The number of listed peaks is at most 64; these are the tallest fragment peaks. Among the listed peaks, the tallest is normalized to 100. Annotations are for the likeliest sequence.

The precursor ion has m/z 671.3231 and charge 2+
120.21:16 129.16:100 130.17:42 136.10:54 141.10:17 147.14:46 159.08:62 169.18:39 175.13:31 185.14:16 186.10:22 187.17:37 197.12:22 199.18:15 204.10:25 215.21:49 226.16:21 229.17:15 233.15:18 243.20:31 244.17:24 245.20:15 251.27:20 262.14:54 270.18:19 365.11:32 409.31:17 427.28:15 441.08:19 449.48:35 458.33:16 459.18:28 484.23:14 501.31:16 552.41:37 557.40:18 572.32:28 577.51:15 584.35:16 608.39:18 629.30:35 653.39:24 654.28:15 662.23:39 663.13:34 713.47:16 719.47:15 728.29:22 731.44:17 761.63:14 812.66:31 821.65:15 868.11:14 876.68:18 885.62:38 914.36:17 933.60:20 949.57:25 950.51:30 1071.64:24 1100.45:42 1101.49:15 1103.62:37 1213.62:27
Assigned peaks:
ion	m/z
y1	175.13
y4	458.33
y9	914.36
y12	1213.62
b6	653.39
b2-H2O	226.16
y6-H2O or b12++	584.35
precursor-H2O++	662.23
Peptide call: QDSPKPSGSGEPR (prob. 70%); else something unlisted (prob. 30%)

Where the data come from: Sample source (organism): Homo sapiens. The digestion used trypsin. Recorded on Orbitrap Fusion Lumos. Low-resolution MS/MS; allow 0.5 m/z on fragment masses.